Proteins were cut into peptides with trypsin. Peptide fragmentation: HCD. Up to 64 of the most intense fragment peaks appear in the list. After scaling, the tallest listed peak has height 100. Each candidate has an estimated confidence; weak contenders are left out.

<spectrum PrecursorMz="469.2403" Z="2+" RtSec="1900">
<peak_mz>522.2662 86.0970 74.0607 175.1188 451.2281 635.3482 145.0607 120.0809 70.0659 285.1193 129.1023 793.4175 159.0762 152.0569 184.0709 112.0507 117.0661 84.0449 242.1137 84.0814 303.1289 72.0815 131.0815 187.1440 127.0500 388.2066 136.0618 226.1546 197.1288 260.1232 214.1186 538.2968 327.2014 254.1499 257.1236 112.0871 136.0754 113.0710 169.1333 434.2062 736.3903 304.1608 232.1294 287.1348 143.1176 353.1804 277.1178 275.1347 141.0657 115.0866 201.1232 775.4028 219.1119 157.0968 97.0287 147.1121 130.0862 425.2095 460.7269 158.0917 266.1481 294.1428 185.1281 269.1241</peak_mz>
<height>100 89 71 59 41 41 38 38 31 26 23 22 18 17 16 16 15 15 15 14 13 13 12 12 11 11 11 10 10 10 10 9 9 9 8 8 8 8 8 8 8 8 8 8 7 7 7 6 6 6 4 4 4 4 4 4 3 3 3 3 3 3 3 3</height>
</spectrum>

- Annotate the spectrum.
  175.1188 (y1 +R), 304.1608 (y2 +E), 451.2281 (y3 +F), 522.2662 (y4 +A), 635.3482 (y5 +L), 736.3903 (y6 +T), 793.4175 (y7 +G), 145.0607 (b1 +(+43.01)-T), 303.1289 (b3 +GT), 158.0917 (y1-NH3), 287.1348 (y2-NH3), 434.2062 (y3-NH3), 775.4028 (y7-H2O), 388.2066 (y7-H2O^2+), 184.0709 (b2-H2O), 285.1193 (b3-H2O), 117.0661 (a1), 275.1347 (a3), 460.7269 (p-NH3^2+), 131.0815 (internal-GT-CO), 141.0657 (internal-GT-H2O), 159.0762 (internal-GT), 185.1281 (internal-LA), 219.1119 (internal-AF), 277.1178 (internal-FE), 74.0607 (imm. T), 84.0449 (imm. E-H2O), 86.0970 (imm. L/I), 112.0871 (imm. R-NH3), 120.0809 (imm. F)

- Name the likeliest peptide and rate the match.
  (+43.01)-TGTLAFER
Reliability: 0.99
Alternatives: none close

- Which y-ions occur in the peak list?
  y1, y2, y3, y4, y5, y6 and y7.

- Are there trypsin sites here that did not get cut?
  It has none.

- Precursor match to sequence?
  By calculation the m/z is 469.2405, which means an error of -0.5 ppm.

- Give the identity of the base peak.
  Peak m/z 522.2662 -> y4: the last 4 residues (AFER), charge 1+.